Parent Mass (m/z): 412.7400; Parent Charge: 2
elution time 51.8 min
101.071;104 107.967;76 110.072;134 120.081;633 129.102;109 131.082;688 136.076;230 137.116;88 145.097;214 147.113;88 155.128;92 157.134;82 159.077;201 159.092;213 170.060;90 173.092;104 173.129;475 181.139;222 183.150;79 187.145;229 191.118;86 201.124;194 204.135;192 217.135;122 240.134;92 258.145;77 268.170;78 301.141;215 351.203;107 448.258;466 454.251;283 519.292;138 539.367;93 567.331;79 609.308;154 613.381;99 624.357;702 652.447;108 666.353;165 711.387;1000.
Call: LSGLWSR(+6.02)
Match confidence: 99%
PTMs: a heavy SILAC label on R7; Chemical formula: C31[13C]6H59N11O10; Error: +0.8 ppm; Bond coverage: 6 of 6; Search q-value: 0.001; Organism: Homo sapiens; Precursor neutral mass: 823.465 Da; Stretches of unproven order: none
Identified fragments:
* 711.39 = y6
* 624.36 = y5
* 173.13 = a2
* 454.25 = y3
* 181.14 = y1
* 159.09 = immonium W
* 201.12 = b2
* 240.13 = b3-H2O
* 567.33 = y4
* 268.17 = y2
* 258.15 = b3

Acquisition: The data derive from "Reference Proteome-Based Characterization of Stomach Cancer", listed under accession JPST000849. This one is from Homo sapiens. Gastric cancer cell lysates mixed with a heavy SILAC-labelled reference proteome, digested, peptides fractionated, and fractions analysed by LC-MS/MS on a Q Exactive. Conditions of this sample: strain: SNU-1; material: cells; health: stomach cancer; fraction: fraction 7. Peptides were generated by digestion with trypsin. Spectra were acquired by HCD fragmentation; the instrument was Q Exactive.